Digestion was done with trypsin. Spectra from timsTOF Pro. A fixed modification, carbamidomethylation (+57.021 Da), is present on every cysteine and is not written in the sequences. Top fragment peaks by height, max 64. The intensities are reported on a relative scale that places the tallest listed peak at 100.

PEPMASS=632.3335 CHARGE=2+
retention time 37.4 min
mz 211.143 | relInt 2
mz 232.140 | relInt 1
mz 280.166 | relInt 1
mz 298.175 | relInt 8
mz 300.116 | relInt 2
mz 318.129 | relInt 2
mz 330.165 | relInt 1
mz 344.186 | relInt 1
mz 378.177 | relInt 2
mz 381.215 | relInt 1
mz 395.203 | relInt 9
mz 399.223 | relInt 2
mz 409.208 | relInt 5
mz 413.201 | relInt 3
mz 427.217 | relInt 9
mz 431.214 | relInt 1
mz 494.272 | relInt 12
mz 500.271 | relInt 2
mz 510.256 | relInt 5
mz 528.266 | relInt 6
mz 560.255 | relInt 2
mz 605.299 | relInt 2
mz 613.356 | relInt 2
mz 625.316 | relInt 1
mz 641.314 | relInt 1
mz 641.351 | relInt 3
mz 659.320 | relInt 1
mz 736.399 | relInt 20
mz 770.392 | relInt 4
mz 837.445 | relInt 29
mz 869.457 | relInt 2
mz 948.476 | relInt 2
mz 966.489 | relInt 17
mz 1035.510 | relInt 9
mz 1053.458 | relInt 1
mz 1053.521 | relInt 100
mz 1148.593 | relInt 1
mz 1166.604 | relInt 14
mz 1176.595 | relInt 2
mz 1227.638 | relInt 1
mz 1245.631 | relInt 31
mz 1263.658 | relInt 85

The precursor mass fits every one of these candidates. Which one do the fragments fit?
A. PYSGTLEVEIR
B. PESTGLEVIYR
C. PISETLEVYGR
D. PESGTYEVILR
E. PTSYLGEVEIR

Selected: C, PISETLEVYGR. Tally of matched b and y ions: 1 for A, 1 for B, 15 for C, 1 for D and 1 for E.

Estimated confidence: near certain
Explained peaks: 211.14: b2, 232.14: y2, 280.17: b3-H2O, 298.18: b3, 300.12: int SET-H2O, 318.13: int SET, 330.17: int ISE, 378.18: y3-NH3, 395.20: y3, 399.22: a4, 409.21: b4-H2O, 427.22: b4, 431.21: int ISET, 494.27: y4, 500.27: a5, 510.26: b5-H2O, 528.27: b5, 605.30: y5-H2O, 613.36: a6, 641.35: b6, 736.40: y6, 770.39: b7, 837.45: y7, 869.46: b8, 948.48: y8-H2O, 966.49: y8, 1035.51: y9-H2O, 1053.52: y9, 1148.59: y10-H2O, 1166.60: y10, 1263.66: parent